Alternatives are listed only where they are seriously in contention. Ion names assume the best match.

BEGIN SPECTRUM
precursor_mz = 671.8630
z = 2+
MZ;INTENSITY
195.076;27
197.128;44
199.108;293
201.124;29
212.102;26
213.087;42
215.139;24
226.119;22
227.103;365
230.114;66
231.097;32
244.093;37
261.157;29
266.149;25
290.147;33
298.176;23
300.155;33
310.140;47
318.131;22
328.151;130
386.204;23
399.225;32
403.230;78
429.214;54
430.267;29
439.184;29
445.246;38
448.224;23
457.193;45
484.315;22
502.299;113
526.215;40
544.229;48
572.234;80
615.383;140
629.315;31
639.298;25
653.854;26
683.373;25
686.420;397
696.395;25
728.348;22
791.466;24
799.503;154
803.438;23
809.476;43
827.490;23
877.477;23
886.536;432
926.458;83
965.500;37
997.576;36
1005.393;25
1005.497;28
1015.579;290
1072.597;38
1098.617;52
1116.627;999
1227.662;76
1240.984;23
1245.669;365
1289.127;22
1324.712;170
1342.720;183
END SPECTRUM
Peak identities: y2 +DR (290.147); y3 +I (403.230); y4 +V (502.299); y5 +L (615.383); y6 +A (686.420); y7 +L (799.503); y8 +S (886.536); y9 +E (1015.579); y10 +T (1116.627); y11 +E (1245.669); b2 +PE (227.103); b3 +T (328.151); b4 +E (457.193); b5 +S (544.229); b7 +LA (728.348); y3-17 (386.204); y9-18 (997.576); y10-18 (1098.617); y11-18 (1227.662); b3-18 (310.140); b4-18 (439.184); b5-18 (526.215); b6-18 (639.298); a2 (199.108); a3 (300.155); precursor (1342.720); SL internal (201.124); ET-18 internal (213.087); ET internal (231.097); TES internal (318.131)
First choice: PETESLALVIDR - near certain, 99%
Calculated monoisotopic mass: 1341.7140 Da | Precursor error: -1.9 ppm | Matched intensity: 78% | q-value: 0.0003 | Protein: Phosphoglycerate mutase 1 (GPM1, P00950) | Residues: 147-158 | Measured neutral mass: 1341.711 Da | Specificity: one end was not made by the enzyme

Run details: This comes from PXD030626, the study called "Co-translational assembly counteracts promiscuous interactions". The origin of the sample is Saccharomyces cerevisiae. Recorded for this sample: material: affinity pull-down eluate. Protease: trypsin. These spectra were measured on Orbitrap Fusion Lumos. Fragments with a clear isotope pattern were recalculated as singly charged ions.